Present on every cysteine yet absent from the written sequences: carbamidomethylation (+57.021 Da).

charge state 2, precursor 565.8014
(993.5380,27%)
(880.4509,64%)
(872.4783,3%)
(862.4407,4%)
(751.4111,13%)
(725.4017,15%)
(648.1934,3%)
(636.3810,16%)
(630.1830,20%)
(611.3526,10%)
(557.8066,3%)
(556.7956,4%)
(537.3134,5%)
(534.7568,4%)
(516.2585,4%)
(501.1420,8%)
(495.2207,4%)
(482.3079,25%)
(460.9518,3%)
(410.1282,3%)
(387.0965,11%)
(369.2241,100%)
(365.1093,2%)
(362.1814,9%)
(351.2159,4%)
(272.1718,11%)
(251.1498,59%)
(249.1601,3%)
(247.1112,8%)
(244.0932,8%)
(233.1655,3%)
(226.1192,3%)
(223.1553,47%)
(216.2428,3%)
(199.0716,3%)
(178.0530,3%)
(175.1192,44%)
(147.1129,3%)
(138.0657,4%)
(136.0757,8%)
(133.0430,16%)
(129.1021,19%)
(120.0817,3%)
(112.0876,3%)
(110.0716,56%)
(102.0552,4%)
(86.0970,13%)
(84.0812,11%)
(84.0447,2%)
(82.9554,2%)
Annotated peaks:
- 175.1192: y1+
- 537.3134: y4+
- 636.3810: y5+
- 751.4111: y6+
- 880.4509: y7+
- 993.5380: y8+
- 251.1498: b2+
- 495.2207: b4+
- 862.4407: y7-H2O+
- 362.1814: b3-H2O+
- 223.1553: a2+
- 556.7956: parent-H2O++
- 84.0447: imm. E-H2O
- 84.0812: imm. K-NH3
- 86.0970: imm. L/I
- 102.0552: imm. E
- 110.0716: imm. H
- 112.0876: imm. R-NH3
- 120.0817: imm. F
Best match: HLEDVFSKR
Estimated probability: 99%
Not ruled out: none found
Modified residues: none; Formula: C50H79N15O15; Error: +0.2 ppm; Intensity explained: 55%; Bonds covered: 6 of 8; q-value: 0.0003; Taxon: Homo sapiens; Order taken from the database: F6-K8

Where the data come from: Organism: Homo sapiens. The sample: material: depleted plasma; treatment: adalimumab; clinical group: axial spondyloarthritis, non-responder. The proteins had been digested by trypsin. Instrument = Q Exactive HF.